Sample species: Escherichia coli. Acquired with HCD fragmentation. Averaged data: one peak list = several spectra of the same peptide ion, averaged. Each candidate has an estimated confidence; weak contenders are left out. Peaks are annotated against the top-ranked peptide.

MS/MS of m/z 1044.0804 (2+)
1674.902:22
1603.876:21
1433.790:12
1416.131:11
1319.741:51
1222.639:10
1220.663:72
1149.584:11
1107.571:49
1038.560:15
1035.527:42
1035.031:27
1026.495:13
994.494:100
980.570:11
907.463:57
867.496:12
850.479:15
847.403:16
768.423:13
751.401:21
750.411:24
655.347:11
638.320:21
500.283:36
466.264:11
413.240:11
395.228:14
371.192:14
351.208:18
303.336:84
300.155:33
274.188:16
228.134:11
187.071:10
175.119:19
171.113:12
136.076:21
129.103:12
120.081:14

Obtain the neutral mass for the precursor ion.
In daltons, 2086.146, from (m/z − 1.00728) × 2.

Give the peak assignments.
175.119 (y1); 274.188 (y2); 500.283 (y4); 907.463 (y7); 994.494 (y8); 1107.571 (y9); 1220.663 (y10); 1319.741 (y11); 1603.876 (y14); 1674.902 (y15); 187.071 (b2); 300.155 (b3); 413.240 (b4); 655.347 (b7); 768.423 (b8); 867.496 (b9); 980.570 (b10); 395.228 (b4-H2O); 466.264 (b5-H2O); 638.320 (b7-NH3); 750.411 (b8-H2O); 751.401 (b8-NH3); 850.479 (b9-NH3); 171.113 (internal GL); 228.134 (internal NL); 120.081 (Imm-F); 136.076 (Imm-Y)

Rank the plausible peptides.
EGLIAGNLVLISPFYPEVR (99%)

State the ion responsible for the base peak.
mz=994.494; ion=y8; description=the last 8 residues (SPFYPEVR), charge 1+